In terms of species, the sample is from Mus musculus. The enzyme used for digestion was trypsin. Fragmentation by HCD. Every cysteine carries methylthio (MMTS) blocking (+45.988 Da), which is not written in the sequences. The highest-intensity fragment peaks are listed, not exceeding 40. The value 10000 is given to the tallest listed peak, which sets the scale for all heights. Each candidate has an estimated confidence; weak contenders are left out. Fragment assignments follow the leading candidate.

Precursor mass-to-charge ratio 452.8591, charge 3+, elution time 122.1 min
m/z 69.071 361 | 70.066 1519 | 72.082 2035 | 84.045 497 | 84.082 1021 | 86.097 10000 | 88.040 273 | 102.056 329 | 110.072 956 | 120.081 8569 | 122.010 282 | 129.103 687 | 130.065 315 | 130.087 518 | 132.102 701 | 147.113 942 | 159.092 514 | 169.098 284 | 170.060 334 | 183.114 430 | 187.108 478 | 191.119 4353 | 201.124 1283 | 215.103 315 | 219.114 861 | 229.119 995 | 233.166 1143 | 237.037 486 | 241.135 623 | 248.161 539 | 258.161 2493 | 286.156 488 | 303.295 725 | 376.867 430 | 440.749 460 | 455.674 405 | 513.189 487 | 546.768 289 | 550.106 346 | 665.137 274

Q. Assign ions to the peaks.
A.
147.113 y1
248.161 y2
455.674 y7++
513.189 y8++
219.114 b2
129.103 y1-H2O
130.087 y1-NH3
191.119 a2
201.124 int ID-CO
229.119 int ID
550.106 int CCNH
84.082 imm(K-NH3)
86.097 imm(L/I)
88.040 imm(D)
110.072 imm(H)
120.081 imm(F)

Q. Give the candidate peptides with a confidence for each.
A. AFIDCCNHITK
Reliability: 0.98

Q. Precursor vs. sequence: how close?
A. Error +4.4 ppm vs. calculated m/z 452.8571.